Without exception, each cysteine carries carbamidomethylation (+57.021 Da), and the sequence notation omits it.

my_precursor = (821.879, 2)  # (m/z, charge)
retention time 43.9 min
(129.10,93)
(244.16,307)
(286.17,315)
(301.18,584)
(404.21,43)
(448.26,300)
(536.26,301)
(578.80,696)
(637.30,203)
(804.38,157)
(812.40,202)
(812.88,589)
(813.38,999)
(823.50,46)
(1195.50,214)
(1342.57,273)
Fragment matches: 244.16 -> y2; 301.18 -> y3; 448.26 -> y4; 578.80 -> y11 2+; 1195.50 -> b11; 1342.57 -> b12; 129.10 -> y1-H2O; 812.88 -> precursor-H2O 2+; 813.38 -> precursor-NH3 2+
Proposed peptide: NEQDAGRDTAHFGPK
Reliability: good
Formula: C68H103N23O25
Monoisotopic mass: 1641.7495 Da
Explained intensity: 76%
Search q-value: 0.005
Measured neutral mass: 1641.743 Da
Stretches of unproven order: N1-D4, A5-H11, P14-K15

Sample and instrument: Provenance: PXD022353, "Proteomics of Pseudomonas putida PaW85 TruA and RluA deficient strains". Species of origin: Pseudomonas putida KT2440. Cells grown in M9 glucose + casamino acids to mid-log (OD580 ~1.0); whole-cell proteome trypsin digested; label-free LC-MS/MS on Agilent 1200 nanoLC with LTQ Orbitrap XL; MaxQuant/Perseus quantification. Recorded for this sample: strain: PaW85 (KT2440 isogenic); material: whole cells; genotype: rluA deletion; medium: M9 glucose + casamino acids; time: mid-log phase. The proteins had been digested by trypsin. Data acquired on LTQ Orbitrap XL.